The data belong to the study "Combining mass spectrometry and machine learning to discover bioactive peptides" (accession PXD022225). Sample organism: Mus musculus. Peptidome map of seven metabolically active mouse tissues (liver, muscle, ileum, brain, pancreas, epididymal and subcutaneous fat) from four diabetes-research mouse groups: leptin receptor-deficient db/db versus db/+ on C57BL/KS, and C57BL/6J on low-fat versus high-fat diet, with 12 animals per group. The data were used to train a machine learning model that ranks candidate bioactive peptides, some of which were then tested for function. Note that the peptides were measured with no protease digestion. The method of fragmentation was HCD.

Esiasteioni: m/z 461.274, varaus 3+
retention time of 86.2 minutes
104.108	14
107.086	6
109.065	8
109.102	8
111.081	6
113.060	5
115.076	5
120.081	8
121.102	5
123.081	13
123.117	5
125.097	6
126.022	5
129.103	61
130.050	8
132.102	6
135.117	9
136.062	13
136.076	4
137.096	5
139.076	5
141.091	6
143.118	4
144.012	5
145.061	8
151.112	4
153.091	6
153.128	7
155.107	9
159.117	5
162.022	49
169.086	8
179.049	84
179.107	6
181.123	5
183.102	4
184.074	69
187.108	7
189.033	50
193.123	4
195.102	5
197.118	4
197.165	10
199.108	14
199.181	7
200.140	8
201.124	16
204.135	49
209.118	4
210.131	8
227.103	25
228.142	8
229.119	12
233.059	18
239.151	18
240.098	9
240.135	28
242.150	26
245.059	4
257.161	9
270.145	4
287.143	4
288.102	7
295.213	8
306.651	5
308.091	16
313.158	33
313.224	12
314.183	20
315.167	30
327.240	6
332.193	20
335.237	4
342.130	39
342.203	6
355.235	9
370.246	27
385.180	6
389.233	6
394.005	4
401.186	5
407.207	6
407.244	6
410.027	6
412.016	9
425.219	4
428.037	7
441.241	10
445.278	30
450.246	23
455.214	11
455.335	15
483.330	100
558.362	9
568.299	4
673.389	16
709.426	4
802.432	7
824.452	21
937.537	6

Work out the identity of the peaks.
y2 at 204.135, y3 at 332.193, y4 at 445.278, y5 at 558.362, y6 at 673.389, y7 at 802.432, y8++ at 450.246, b2 at 200.140, b3 at 313.224, b4 at 370.246, b5 at 483.330, b7 at 709.426, b8 at 824.452, b9 at 937.537, y2-NH3 at 187.108, y3-H2O at 314.183, y3-NH3 at 315.167, y8-H2O++ at 441.241, b3-H2O at 295.213, a5 at 455.335, int(AIG) at 242.150, int(PED) at 342.130, int(DLI) at 342.203, int(LIQ) at 355.235, int(LPED) at 455.214, int(PEDLI) at 568.299

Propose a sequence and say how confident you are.
KAIGLPEDLIQKG (99%)

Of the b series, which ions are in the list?
b2, b3, b4, b5, b7, b8 and b9.

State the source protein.
Fatty acid-binding protein, liver (Fabp1, P12710), residues 20 to 32.